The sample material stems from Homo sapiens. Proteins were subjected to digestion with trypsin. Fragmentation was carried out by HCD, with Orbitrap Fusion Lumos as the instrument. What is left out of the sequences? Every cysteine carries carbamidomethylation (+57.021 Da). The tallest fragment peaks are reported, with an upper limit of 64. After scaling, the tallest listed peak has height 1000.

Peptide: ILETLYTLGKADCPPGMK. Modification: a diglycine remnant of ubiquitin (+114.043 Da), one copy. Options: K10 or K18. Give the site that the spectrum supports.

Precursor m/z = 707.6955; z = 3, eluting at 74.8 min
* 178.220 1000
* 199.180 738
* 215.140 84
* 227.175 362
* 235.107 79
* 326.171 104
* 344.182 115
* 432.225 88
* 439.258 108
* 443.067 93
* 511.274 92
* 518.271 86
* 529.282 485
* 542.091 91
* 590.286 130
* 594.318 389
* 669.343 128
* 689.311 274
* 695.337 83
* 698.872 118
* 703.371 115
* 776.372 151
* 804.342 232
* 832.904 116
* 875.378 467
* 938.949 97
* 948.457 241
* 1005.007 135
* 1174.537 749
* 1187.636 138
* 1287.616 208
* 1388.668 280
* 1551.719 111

Fits K10, not K18: y5 at 529.282, y6 at 689.311 and y8 at 875.378. The site is K10, and the peptide is written ILETLYTLGK(gg)ADCPPGMK.

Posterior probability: 0.99
Ions assigned:
y4	432.225
y5	529.282
y6	689.311
y7	804.342
y8	875.378
y10	1174.537
y11	1287.616
y12	1388.668
y13	1551.719
y13^2	776.372
y14^2	832.904
b2	227.175
y16-18^2	938.949
b4-18	439.258
a2	199.180
int(TL)	215.140
int(LET-18)	326.171
int(LET)	344.182